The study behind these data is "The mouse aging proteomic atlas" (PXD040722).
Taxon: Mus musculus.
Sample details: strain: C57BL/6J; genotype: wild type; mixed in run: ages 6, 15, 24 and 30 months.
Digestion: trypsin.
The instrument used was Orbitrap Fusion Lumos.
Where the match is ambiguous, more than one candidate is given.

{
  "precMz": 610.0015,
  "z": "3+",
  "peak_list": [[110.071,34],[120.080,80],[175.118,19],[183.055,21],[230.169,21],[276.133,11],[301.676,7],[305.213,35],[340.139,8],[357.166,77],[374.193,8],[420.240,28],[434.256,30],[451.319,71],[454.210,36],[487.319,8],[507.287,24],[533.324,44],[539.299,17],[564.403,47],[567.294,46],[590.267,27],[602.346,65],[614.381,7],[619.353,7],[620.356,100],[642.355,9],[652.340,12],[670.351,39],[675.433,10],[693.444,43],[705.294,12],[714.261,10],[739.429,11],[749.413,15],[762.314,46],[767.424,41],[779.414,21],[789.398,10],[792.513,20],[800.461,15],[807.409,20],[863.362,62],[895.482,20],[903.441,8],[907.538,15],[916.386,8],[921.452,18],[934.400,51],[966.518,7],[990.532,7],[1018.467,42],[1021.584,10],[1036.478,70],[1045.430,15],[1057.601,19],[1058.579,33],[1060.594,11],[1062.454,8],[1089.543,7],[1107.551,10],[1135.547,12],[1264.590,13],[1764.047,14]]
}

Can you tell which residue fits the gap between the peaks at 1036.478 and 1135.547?
The residue mass of valine (V) is 99.068, which matches the gap of 99.069.

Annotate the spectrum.
451.319	y_1
564.403	y_2
693.444	y_3
792.513	y_4
907.538	y_5
1021.584	y_6
507.287	b_1
670.351	b_2
807.409	b_3
921.452	b_4
1036.478	b_5
1135.547	b_6
1264.590	b_7
675.433	y_3-H2O
652.340	b_2-H2O
789.398	b_3-H2O
903.441	b_4-H2O
1018.467	b_5-H2O
642.355	a_2
779.414	a_3
1107.551	a_6
110.071	imm H
305.213	tag ion

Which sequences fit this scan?
[TMTpro]-W[Oxidation]YHNDVELK[TMTpro]
Confidence in the match: probable, 90%
Runners-up: none found

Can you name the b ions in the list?
b1, b2, b3, b4, b5, b6 and b7.

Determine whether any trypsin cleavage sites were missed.
Zero.